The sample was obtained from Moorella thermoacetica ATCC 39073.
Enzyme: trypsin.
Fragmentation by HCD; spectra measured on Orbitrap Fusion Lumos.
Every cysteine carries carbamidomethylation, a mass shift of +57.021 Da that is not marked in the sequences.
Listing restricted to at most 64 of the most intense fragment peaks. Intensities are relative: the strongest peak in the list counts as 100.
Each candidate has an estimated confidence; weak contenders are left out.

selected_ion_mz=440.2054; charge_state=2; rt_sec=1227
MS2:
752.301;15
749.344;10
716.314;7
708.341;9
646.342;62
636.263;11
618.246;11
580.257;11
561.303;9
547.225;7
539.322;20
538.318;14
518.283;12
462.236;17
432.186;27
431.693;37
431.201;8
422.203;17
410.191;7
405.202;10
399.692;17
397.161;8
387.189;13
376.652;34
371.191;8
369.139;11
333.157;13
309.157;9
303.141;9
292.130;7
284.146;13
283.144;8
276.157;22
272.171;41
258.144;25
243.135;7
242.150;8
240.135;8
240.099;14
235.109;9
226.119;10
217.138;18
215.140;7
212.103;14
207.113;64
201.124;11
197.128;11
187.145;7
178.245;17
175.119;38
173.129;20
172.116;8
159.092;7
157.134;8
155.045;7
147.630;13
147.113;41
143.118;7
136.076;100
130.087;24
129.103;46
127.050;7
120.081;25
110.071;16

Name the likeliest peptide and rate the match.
{"GNM[Oxidation]VWEK": "99%"}

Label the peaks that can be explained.
129.103 y(1)-H2O | 130.087 y(1)-NH3 | 147.113 y(1) | 155.045 b(2)-NH3 | 159.092 immonium W | 258.144 y(2)-H2O | 276.157 y(2) | 431.201 prec-H2O²⁺ | 431.693 prec-NH3²⁺ | 462.236 y(3) | 561.303 y(4) | 708.341 y(5)
Likely also present: AYGALEEK (2+, m/z 440.72): 235.109 b(2) | 292.130 b(3) | 405.202 y(3) | 518.283 y(4) | 646.342 y(6)